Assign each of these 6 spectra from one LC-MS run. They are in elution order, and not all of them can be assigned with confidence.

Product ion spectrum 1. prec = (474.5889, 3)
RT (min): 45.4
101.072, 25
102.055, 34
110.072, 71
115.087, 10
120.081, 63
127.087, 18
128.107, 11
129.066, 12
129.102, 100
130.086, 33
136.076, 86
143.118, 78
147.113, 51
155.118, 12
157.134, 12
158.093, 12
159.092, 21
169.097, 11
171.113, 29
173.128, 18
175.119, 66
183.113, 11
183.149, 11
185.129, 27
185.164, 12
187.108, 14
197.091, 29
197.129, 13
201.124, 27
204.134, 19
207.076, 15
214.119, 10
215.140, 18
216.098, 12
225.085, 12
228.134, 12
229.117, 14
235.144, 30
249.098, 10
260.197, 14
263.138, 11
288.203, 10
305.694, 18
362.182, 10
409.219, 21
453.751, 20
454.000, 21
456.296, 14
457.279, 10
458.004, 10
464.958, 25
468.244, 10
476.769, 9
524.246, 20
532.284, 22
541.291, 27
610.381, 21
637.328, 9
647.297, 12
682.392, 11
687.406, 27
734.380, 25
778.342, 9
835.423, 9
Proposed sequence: not identified

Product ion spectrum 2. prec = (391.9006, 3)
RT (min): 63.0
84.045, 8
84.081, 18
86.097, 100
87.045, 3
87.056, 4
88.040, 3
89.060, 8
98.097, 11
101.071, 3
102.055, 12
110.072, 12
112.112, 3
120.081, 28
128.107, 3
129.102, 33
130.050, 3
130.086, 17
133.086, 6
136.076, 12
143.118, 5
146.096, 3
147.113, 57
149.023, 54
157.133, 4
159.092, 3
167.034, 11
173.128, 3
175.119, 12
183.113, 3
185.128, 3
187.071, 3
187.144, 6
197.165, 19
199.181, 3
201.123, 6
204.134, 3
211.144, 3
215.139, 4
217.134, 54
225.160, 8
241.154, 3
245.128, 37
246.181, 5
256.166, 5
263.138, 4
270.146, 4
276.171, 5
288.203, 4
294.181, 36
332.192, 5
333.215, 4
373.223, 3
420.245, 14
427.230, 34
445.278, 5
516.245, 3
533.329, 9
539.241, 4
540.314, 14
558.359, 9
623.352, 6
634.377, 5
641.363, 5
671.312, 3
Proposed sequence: [+42.0106]-RIDITLSSVK
ID confidence: 75%
Ion assignments:
84.045, 8 unassigned
84.081, 18 imm(K-NH3)
86.097, 100 imm(L/I)
87.045, 3 unassigned
87.056, 4 unassigned
88.040, 3 imm(D)
89.060, 8 unassigned
98.097, 11 unassigned
101.071, 3 unassigned
102.055, 12 unassigned
110.072, 12 unassigned
112.112, 3 unassigned
120.081, 28 unassigned
128.107, 3 unassigned
129.102, 33 y1-H2O
130.050, 3 unassigned
130.086, 17 y1-NH3
133.086, 6 unassigned
136.076, 12 unassigned
143.118, 5 unassigned
146.096, 3 unassigned
147.113, 57 y1
149.023, 54 unassigned
157.133, 4 unassigned
159.092, 3 unassigned
167.034, 11 unassigned
173.128, 3 unassigned
175.119, 12 unassigned
183.113, 3 unassigned
185.128, 3 unassigned
187.071, 3 unassigned
187.144, 6 unassigned
197.165, 19 unassigned
199.181, 3 unassigned
201.123, 6 unassigned
204.134, 3 unassigned
211.144, 3 unassigned
215.139, 4 unassigned
217.134, 54 unassigned
225.160, 8 unassigned
241.154, 3 unassigned
245.128, 37 unassigned
246.181, 5 y2
256.166, 5 unassigned
263.138, 4 unassigned
270.146, 4 unassigned
276.171, 5 unassigned
288.203, 4 unassigned
294.181, 36 unassigned
332.192, 5 unassigned
333.215, 4 y3
373.223, 3 unassigned
420.245, 14 y4
427.230, 34 b3
445.278, 5 unassigned
516.245, 3 unassigned
533.329, 9 y5
539.241, 4 unassigned
540.314, 14 b4
558.359, 9 unassigned
623.352, 6 b5-H2O
634.377, 5 y6
641.363, 5 b5
671.312, 3 unassigned

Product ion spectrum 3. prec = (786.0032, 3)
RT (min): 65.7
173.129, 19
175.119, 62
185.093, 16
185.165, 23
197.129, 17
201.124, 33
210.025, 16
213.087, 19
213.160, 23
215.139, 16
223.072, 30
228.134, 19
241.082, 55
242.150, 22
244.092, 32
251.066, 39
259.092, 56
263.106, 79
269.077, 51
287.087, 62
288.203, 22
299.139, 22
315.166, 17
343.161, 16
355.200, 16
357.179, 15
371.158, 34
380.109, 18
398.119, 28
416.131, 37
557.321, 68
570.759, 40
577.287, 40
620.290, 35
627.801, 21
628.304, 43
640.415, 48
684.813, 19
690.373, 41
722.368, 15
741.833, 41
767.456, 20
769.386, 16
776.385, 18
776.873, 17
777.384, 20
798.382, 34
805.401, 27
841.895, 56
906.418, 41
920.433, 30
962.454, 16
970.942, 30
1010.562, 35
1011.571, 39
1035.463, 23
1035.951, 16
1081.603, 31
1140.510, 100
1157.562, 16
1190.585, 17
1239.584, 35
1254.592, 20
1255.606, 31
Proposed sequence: [+42.0106]-EDEEESLNEVGYDDIGGC[+57.0215]RK
ID confidence: 85%
Ion assignments:
173.129, 19 internal SL-CO
175.119, 62 unassigned
185.093, 16 unassigned
185.165, 23 unassigned
197.129, 17 unassigned
201.124, 33 internal SL
210.025, 16 unassigned
213.087, 19 unassigned
213.160, 23 unassigned
215.139, 16 unassigned
223.072, 30 unassigned
228.134, 19 internal LN
241.082, 55 unassigned
242.150, 22 unassigned
244.092, 32 internal NE
251.066, 39 unassigned
259.092, 56 a2
263.106, 79 unassigned
269.077, 51 b2-H2O
287.087, 62 b2
288.203, 22 unassigned
299.139, 22 unassigned
315.166, 17 internal SLN
343.161, 16 internal NEV
355.200, 16 unassigned
357.179, 15 internal LNE
371.158, 34 unassigned
380.109, 18 unassigned
398.119, 28 b3-H2O
416.131, 37 b3
557.321, 68 unassigned
570.759, 40 y10++
577.287, 40 y5
620.290, 35 y11++
627.801, 21 unassigned
628.304, 43 unassigned
640.415, 48 unassigned
684.813, 19 y12++
690.373, 41 y6
722.368, 15 unassigned
741.833, 41 y13++
767.456, 20 unassigned
769.386, 16 unassigned
776.385, 18 unassigned
776.873, 17 unassigned
777.384, 20 unassigned
798.382, 34 y14++
805.401, 27 y7
841.895, 56 y15++
906.418, 41 y16++
920.433, 30 y8
962.454, 16 unassigned
970.942, 30 y17++
1010.562, 35 unassigned
1011.571, 39 unassigned
1035.463, 23 y18++
1035.951, 16 unassigned
1081.603, 31 unassigned
1140.510, 100 y10
1157.562, 16 unassigned
1190.585, 17 unassigned
1239.584, 35 y11
1254.592, 20 unassigned
1255.606, 31 unassigned

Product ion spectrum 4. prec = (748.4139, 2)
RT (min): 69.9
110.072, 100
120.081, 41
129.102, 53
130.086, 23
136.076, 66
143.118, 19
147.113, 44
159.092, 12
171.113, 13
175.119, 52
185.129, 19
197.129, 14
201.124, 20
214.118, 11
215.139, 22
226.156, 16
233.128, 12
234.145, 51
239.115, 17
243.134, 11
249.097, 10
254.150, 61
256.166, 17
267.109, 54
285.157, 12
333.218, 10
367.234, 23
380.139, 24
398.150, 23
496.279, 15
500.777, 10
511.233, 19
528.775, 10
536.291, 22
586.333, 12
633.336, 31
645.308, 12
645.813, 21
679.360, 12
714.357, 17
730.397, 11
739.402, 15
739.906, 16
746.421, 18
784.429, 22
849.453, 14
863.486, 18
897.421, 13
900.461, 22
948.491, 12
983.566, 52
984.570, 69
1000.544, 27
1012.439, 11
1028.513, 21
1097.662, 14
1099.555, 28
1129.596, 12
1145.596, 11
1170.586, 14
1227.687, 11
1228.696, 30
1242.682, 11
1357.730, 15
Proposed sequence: [+26.0157]-LNLEHIATSSAVSK
ID confidence: 90%
Ion assignments:
110.072, 100 imm(H)
120.081, 41 unassigned
129.102, 53 y1-H2O
130.086, 23 y1-NH3
136.076, 66 unassigned
143.118, 19 unassigned
147.113, 44 y1
159.092, 12 unassigned
171.113, 13 unassigned
175.119, 52 unassigned
185.129, 19 unassigned
197.129, 14 unassigned
201.124, 20 unassigned
214.118, 11 unassigned
215.139, 22 unassigned
226.156, 16 a2
233.128, 12 unassigned
234.145, 51 y2
239.115, 17 unassigned
243.134, 11 unassigned
249.097, 10 unassigned
254.150, 61 b2
256.166, 17 unassigned
267.109, 54 unassigned
285.157, 12 unassigned
333.218, 10 y3
367.234, 23 b3
380.139, 24 unassigned
398.150, 23 unassigned
496.279, 15 b4
500.777, 10 y10++
511.233, 19 unassigned
528.775, 10 unassigned
536.291, 22 unassigned
586.333, 12 unassigned
633.336, 31 b5
645.308, 12 unassigned
645.813, 21 unassigned
679.360, 12 y7
714.357, 17 unassigned
730.397, 11 unassigned
739.402, 15 precursor-H2O++
739.906, 16 precursor-NH3++
746.421, 18 b6
784.429, 22 unassigned
849.453, 14 unassigned
863.486, 18 y9
897.421, 13 unassigned
900.461, 22 unassigned
948.491, 12 unassigned
983.566, 52 unassigned
984.570, 69 unassigned
1000.544, 27 y10
1012.439, 11 unassigned
1028.513, 21 unassigned
1097.662, 14 unassigned
1099.555, 28 unassigned
1129.596, 12 y11
1145.596, 11 b11-H2O
1170.586, 14 unassigned
1227.687, 11 unassigned
1228.696, 30 unassigned
1242.682, 11 y12
1357.730, 15 unassigned

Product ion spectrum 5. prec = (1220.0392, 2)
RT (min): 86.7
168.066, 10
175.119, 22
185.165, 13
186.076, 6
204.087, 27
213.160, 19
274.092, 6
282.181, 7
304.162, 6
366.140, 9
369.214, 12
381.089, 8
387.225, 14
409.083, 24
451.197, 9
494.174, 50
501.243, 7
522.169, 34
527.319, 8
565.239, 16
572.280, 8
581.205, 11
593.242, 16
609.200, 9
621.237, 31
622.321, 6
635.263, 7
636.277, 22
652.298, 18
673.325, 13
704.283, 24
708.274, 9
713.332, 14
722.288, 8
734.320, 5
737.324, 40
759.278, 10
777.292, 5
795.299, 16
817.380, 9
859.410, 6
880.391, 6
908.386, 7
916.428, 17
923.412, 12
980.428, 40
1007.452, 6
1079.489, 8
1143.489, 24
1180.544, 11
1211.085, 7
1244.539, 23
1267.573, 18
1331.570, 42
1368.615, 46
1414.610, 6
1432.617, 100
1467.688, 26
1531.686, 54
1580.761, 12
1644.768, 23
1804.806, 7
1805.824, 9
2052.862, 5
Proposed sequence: LVSSPC[+47.9847]C[+57.0215]IVTSTYGWTANM[+15.9949]ER
ID confidence: 90%
Ion assignments:
168.066, 10 unassigned
175.119, 22 y1
185.165, 13 a2
186.076, 6 unassigned
204.087, 27 unassigned
213.160, 19 b2
274.092, 6 unassigned
282.181, 7 b3-H2O
304.162, 6 y2
366.140, 9 unassigned
369.214, 12 b4-H2O
381.089, 8 unassigned
387.225, 14 b4
409.083, 24 internal PC[+47.9847]C[+57.0215]
451.197, 9 y3
494.174, 50 unassigned
501.243, 7 y4-CH4SO
522.169, 34 internal PC[+47.9847]C[+57.0215]I
527.319, 8 unassigned
565.239, 16 y4
572.280, 8 y5-CH4SO
581.205, 11 unassigned
593.242, 16 unassigned
609.200, 9 unassigned
621.237, 31 internal PC[+47.9847]C[+57.0215]IV
622.321, 6 unassigned
635.263, 7 unassigned
636.277, 22 y5
652.298, 18 unassigned
673.325, 13 y6-CH4SO
704.283, 24 unassigned
708.274, 9 unassigned
713.332, 14 unassigned
722.288, 8 internal PC[+47.9847]C[+57.0215]IVT
734.320, 5 unassigned
737.324, 40 y6
759.278, 10 unassigned
777.292, 5 b7-H2O
795.299, 16 b7
817.380, 9 unassigned
859.410, 6 y7-CH4SO
880.391, 6 a8
908.386, 7 b8
916.428, 17 y8-CH4SO
923.412, 12 y7
980.428, 40 y8
1007.452, 6 b9
1079.489, 8 y9-CH4SO
1143.489, 24 y9
1180.544, 11 y10-CH4SO
1211.085, 7 unassigned
1244.539, 23 y10
1267.573, 18 y11-CH4SO
1331.570, 42 y11
1368.615, 46 y12-CH4SO
1414.610, 6 y12-H2O
1432.617, 100 y12
1467.688, 26 y13-CH4SO
1531.686, 54 y13
1580.761, 12 y14-CH4SO
1644.768, 23 y14
1804.806, 7 y15
1805.824, 9 y15 isotope
2052.862, 5 y17

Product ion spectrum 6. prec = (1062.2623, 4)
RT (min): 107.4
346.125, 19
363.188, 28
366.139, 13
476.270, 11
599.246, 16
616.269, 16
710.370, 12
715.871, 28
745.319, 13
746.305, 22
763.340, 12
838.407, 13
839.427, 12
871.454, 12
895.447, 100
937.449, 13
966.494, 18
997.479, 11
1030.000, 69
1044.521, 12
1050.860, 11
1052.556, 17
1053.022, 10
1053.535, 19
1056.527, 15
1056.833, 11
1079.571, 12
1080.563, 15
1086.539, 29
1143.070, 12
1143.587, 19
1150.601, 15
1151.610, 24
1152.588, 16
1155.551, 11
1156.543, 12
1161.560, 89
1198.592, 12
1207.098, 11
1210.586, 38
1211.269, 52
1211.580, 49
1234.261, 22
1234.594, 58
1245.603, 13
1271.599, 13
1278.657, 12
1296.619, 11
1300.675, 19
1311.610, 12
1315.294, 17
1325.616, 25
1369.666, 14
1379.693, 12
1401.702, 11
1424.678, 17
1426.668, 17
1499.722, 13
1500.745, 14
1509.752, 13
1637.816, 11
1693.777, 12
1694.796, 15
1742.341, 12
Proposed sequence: SNTGGQAFPQC[+57.0215]VFDHWQILPGDPFDNSSRPSQVVAETR with an M+1 precursor
ID confidence: 80%
Not ruled out: SNTGGQAFPQ[+0.9840]C[+57.0215]VFDHWQILPGDPFDNSSRPSQVVAETR (10%)
The extra dalton could be deamidation or an isotope peak.
Ion assignments (top candidate):
346.125, 19 unassigned
363.188, 28 unassigned
366.139, 13 unassigned
476.270, 11 unassigned
599.246, 16 b7-NH3
616.269, 16 b7
710.370, 12 unassigned
715.871, 28 y13++
745.319, 13 b8-H2O
746.305, 22 b8-NH3
763.340, 12 b8
838.407, 13 y15-NH3++
839.427, 12 unassigned
871.454, 12 y8-H2O
895.447, 100 y16++
937.449, 13 unassigned
966.494, 18 unassigned
997.479, 11 unassigned
1030.000, 69 y19++
1044.521, 12 unassigned
1050.860, 11 unassigned
1052.556, 17 unassigned
1053.022, 10 unassigned
1053.535, 19 unassigned
1056.527, 15 unassigned
1056.833, 11 unassigned
1079.571, 12 unassigned
1080.563, 15 unassigned
1086.539, 29 y20++
1143.070, 12 y21++
1143.587, 19 unassigned
1150.601, 15 unassigned
1151.610, 24 unassigned
1152.588, 16 unassigned
1155.551, 11 unassigned
1156.543, 12 unassigned
1161.560, 89 y30+++
1198.592, 12 y22-NH3++
1207.098, 11 y22++
1210.586, 38 y31+++
1211.269, 52 unassigned
1211.580, 49 unassigned
1234.261, 22 y32+++
1234.594, 58 y32+++ isotope
1245.603, 13 unassigned
1271.599, 13 unassigned
1278.657, 12 unassigned
1296.619, 11 unassigned
1300.675, 19 unassigned
1311.610, 12 unassigned
1315.294, 17 unassigned
1325.616, 25 unassigned
1369.666, 14 unassigned
1379.693, 12 unassigned
1401.702, 11 unassigned
1424.678, 17 unassigned
1426.668, 17 unassigned
1499.722, 13 y26++
1500.745, 14 unassigned
1509.752, 13 unassigned
1637.816, 11 unassigned
1693.777, 12 unassigned
1694.796, 15 unassigned
1742.341, 12 unassigned

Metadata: The biological source of the sample is Homo sapiens. The digesting enzyme was trypsin. Which instrument and fragmentation? Q Exactive Plus and HCD.